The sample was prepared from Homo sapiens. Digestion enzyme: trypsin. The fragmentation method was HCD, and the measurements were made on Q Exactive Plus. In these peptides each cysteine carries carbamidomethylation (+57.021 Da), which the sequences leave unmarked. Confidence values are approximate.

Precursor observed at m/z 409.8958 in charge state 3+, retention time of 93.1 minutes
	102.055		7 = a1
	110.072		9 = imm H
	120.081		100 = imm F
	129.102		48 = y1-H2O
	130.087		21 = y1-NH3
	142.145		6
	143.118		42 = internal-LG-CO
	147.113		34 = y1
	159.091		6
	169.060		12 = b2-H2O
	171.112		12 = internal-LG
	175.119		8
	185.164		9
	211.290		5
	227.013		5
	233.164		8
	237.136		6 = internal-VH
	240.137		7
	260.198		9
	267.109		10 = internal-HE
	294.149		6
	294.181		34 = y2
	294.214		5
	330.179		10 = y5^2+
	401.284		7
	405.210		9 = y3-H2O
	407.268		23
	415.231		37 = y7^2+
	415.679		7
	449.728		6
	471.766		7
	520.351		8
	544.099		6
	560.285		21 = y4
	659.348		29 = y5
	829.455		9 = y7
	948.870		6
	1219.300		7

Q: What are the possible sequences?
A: {"EGVLGLVHEFK": "99%"}

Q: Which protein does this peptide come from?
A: V-set domain-containing T-cell activation inhibitor 1 (VTCN1, Q7Z7D3), residues 74 to 84.

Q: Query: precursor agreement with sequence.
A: The error is -0.3 ppm relative to the theoretical m/z of 409.8959.

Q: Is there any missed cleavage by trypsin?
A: Missed cleavages: none.

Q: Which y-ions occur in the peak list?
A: y1, y2, y4, y5 and y7.